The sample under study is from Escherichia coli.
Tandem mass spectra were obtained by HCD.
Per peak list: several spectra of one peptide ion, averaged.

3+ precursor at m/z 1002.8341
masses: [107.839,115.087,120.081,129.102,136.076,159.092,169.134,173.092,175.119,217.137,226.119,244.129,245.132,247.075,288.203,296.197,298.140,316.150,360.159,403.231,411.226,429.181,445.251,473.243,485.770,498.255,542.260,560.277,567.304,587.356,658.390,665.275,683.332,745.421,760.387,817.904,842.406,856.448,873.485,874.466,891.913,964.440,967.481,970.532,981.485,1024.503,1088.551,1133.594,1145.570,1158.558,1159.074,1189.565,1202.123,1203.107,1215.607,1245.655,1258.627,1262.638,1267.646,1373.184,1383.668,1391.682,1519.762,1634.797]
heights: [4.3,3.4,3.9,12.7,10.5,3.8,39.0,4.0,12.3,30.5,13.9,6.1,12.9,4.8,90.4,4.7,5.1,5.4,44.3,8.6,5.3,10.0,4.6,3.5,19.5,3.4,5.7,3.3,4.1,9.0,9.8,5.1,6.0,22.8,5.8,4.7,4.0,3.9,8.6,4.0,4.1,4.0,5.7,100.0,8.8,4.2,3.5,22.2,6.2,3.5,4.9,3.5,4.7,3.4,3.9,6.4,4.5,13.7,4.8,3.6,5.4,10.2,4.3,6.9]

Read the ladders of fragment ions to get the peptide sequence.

With a charge of 3+, the precursor at m/z 1002.8341 amounts to 3005.480 Da as a neutral molecule.

y series, read from the C-terminus, beginning at water plus a proton (19.018):
y1 175.119: +156.101 = R
y2 288.203: +113.084 = L/I
y3 403.231: +115.028 = D
y5 587.356: +184.125 = a gap, perhaps A + L/I
y6 658.390: +71.034 = A
y7 745.421: +87.031 = S
y8 873.485: +128.064 = Q
y9 970.532: +97.047 = P
y10 1133.594: +163.062 = Y
y11 1262.638: +129.044 = E
y12 1391.682: +129.044 = E
y13 1519.762: +128.080 = K
y14 1634.797: +115.035 = D
Final y -> MH+: 1371.69 = a gap (residues unknown)

b ladder (N-terminus first), start = proton (1.007):
b2 245.132: +244.125 = a gap, perhaps F + P, or L/I + M
b3 360.159: +115.027 = D
b4 473.243: +113.084 = L/I
b5 560.277: +87.034 = S

Across the two ladders, b 560.277 to the complement of y 1634.797: 812.42 = a gap (residues unknown)

Partial sequence: {244.125}DLS{812.42}DKEEYPQSA{184.125}DLR. L = Leu or Ile.

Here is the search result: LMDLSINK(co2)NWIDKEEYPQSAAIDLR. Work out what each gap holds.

LM weighs 244.125, for the gap of 244.125.
INK(co2)NWI weighs 812.418, for the gap of 812.42.
AI weighs 184.121, for the gap of 184.125.
Calculated mass 3005.480 Da; observed 3005.480 Da.

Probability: 0.99
Assigned peaks: 136.076 immonium Y; 159.092 immonium W; 175.119 y1; 217.137 a2; 226.119 PQ internal; 244.129 DK internal; 245.132 b2; 247.075 MD internal; 288.203 y2; 298.140 DLS-H2O internal; 316.150 DLS internal; 360.159 b3; 403.231 y3; 445.251 a4; 473.243 b4; 485.770 y9++; 542.260 b5-H2O; 560.277 b5; 567.304 y10++; 587.356 y5; 658.390 y6; 745.421 y7; 760.387 y13++; 817.904 y14++; 856.448 y8-NH3; 873.485 y8; 967.481 y16++; 970.532 y9; 1024.503 y17++; 1133.594 y10; 1158.558 y19-H2O++; 1159.074 y19-H2O++ isotope; 1215.607 y20-NH3++; 1258.627 y21-H2O++; 1262.638 y11; 1373.184 y23-NH3++; 1391.682 y12; 1519.762 y13; 1634.797 y14